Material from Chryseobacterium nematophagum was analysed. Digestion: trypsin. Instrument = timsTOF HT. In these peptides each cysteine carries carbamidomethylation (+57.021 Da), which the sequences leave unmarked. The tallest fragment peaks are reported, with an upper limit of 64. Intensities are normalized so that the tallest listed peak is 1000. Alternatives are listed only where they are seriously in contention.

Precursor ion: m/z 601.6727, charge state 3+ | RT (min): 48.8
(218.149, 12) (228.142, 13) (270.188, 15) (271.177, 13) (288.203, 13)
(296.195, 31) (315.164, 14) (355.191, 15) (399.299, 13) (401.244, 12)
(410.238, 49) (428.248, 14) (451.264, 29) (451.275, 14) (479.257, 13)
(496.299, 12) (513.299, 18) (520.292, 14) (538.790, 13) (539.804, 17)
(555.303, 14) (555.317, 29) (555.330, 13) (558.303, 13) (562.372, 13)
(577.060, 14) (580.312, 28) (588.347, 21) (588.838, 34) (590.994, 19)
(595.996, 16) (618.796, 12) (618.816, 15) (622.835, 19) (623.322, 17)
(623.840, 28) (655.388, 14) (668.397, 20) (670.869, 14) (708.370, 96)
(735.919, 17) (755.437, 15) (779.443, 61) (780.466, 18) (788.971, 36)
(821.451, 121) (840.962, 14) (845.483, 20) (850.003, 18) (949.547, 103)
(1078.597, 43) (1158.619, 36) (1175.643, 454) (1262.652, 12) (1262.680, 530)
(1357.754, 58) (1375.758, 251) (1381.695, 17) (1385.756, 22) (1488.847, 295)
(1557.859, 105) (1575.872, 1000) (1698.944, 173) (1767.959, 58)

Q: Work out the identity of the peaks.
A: y2-NH3 271.177; y2 288.203; b3 315.164; b4-H2O 410.238; b4 428.248; y3 451.264; y8++ 539.804; y4 580.312; p-NH3+++ 595.996; y10-H2O++ 622.835; y10-NH3++ 623.322; y5 708.370; y12-H2O++ 735.919; y13-H2O++ 779.443; y6 821.451; y7 949.547; y8 1078.597; y9-NH3 1158.619; y9 1175.643; y10 1262.680; y11-H2O 1357.754; y11 1375.758; y12 1488.847; y13-H2O 1557.859; y13 1575.872

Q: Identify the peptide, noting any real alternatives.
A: NISLLSPEKIQEYIR
Conf.: 0.99
Could also be: none close

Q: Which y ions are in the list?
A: y2, y3, y4, y5, y6, y7, y8, y9, y10, y11, y12 and y13.

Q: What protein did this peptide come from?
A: Uncharacterized protein (D1632_00145, A0A3M7LEV2), residues 371 to 385 (other genes whose proteins hold it: 2).

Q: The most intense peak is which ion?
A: m/z 1575.872 corresponds to y13, i.e. the last 13 residues (SLLSPEKIQEYIR), charge 1+.

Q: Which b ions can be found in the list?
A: b3 and b4.